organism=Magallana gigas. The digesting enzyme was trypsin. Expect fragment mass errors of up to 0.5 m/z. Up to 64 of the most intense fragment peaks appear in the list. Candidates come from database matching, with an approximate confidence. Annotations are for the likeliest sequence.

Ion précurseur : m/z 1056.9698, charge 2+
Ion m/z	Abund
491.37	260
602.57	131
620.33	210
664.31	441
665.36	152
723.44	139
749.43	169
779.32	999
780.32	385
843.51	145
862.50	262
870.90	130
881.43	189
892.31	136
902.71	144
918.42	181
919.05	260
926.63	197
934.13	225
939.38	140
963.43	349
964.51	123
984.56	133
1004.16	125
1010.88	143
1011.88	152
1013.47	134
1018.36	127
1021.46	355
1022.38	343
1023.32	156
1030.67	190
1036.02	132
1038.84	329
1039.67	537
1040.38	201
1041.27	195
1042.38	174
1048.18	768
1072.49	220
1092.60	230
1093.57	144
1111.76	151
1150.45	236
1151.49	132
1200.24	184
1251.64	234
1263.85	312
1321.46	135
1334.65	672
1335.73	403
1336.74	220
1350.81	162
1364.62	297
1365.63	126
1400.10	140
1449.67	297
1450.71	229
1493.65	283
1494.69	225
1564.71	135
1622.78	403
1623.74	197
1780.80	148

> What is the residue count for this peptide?
Length: 17 residues.

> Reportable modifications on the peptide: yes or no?
Negative.

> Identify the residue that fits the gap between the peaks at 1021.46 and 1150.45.
Observed difference: 128.99. Matching residue: glutamate (E). Residue mass: 129.04.

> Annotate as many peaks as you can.
y(4) = 491.37; y(5) +E = 620.33; y(6) +E = 749.43; y(7) +L = 862.50; y(8) +T = 963.43; y(9) +E = 1092.60; y(11) +IE = 1334.65; y(12) +D = 1449.67; y(13) +D = 1564.71; y(15)²⁺ +RD = 918.42; b(5) = 664.31; b(6) +D = 779.32; b(7) +I = 892.31; b(8) +E = 1021.46; b(9) +E = 1150.45; b(10) +T = 1251.64; b(11) +L = 1364.62; b(12) +E = 1493.65; b(13) +E = 1622.78; b(15) +TG = 1780.80; p-H2O²⁺ = 1048.18; b(5) iso1 = 665.36; b(6) iso1 = 780.32; y(8) iso1 = 964.51; y(9) iso1 = 1093.57; b(9) iso1 = 1151.49; y(11) iso1 = 1335.73; b(11) iso1 = 1365.63; y(12) iso1 = 1450.71; b(12) iso1 = 1494.69; b(13) iso1 = 1623.74

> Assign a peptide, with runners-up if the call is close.
YNRDDDIEETLEETGWK, 99%

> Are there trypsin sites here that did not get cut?
1, located after R3.

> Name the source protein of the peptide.
Transmembrane 9 superfamily member (A0A8W8J331), residues 297 to 313.